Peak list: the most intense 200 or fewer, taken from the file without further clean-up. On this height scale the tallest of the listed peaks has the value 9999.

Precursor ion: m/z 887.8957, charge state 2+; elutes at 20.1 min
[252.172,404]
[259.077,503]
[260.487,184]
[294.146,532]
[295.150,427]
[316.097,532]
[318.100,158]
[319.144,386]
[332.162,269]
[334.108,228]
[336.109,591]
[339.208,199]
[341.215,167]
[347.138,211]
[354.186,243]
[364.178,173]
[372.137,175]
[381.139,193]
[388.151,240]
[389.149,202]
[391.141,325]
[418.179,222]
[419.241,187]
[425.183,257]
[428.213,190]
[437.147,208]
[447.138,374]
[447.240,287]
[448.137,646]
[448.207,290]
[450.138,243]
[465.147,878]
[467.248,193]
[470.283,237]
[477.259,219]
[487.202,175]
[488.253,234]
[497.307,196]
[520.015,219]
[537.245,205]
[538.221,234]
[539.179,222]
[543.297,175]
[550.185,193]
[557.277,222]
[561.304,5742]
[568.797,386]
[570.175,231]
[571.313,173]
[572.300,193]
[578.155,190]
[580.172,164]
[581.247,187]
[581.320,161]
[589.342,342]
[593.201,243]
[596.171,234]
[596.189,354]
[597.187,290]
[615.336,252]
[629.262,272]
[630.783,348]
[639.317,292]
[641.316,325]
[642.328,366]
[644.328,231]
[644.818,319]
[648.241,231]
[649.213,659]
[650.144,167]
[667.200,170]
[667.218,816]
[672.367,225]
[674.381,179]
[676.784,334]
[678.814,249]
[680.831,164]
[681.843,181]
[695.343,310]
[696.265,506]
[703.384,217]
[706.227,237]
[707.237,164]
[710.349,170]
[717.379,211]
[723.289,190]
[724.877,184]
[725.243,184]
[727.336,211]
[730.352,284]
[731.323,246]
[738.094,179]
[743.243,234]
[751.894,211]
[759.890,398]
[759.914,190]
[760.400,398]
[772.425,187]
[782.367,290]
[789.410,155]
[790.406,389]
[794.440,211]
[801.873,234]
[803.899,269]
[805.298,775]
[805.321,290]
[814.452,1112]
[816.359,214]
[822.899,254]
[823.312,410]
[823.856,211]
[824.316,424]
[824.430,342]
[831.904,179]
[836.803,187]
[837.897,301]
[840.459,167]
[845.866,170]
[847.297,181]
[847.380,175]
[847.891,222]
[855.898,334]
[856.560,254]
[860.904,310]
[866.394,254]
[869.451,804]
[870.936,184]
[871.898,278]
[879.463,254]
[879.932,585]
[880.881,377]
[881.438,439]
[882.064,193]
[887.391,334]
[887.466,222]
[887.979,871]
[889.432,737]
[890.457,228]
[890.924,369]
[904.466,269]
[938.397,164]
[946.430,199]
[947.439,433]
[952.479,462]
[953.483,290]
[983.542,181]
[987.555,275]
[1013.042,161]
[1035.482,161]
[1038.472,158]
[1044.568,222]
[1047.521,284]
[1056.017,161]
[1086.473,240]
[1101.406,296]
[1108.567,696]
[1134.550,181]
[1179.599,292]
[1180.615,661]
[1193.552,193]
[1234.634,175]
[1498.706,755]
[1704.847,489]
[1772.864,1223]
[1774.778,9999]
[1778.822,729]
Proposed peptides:
- EM[Oxidation]GMMAGVYDIPGIM[Oxidation]K (prob. 0.99)
Chemical formula: C75H123N17O24S4; Monoisotopic mass: 1773.7810 Da; Explained intensity: 41%; Bonds covered: 10 of 15; From protein: Uncharacterized protein (Amuc_0513, B2UNY1); Observed mass: 1773.777 Da
Annotated peaks: {"259.077": "b(2)-H2O+", "294.146": "y(2)+", "316.097": "b(3)-H2O+", "334.108": "b(3)+", "447.138": "b(4)-H2O+", "465.147": "b(4)+", "497.307": "y(5)-CH4SO+", "561.304": "y(5)+", "596.189": "b(5)+", "649.213": "b(6)-H2O+", "667.218": "b(6)+", "674.381": "y(6)+", "706.227": "b(7)-H2O+", "707.237": "b(7)-H2O+ 13C", "789.410": "y(7)+", "805.298": "b(8)-H2O+", "823.312": "b(8)+", "824.316": "b(8)+ 13C", "855.898": "prec-CH4SO++", "952.479": "y(8)+", "953.483": "y(8)+ 13C", "987.555": "y(9)-CH4SO+", "1044.568": "y(10)-CH4SO+", "1101.406": "b(10)+", "1108.567": "y(10)+", "1179.599": "y(11)+", "1498.706": "y(14)+", "1774.778": "prec+"}

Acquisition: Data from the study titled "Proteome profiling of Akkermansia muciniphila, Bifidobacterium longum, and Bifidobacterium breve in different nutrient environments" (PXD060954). The sample derives from Akkermansia muciniphila ATCC BAA-835. Recorded for this sample: strain: ATCC BAA-835; treatment: monoculture; medium: BHI base medium; material: cell pellet; time: 24 h. The proteins underwent trypsin digestion. Instrument | timsTOF Pro.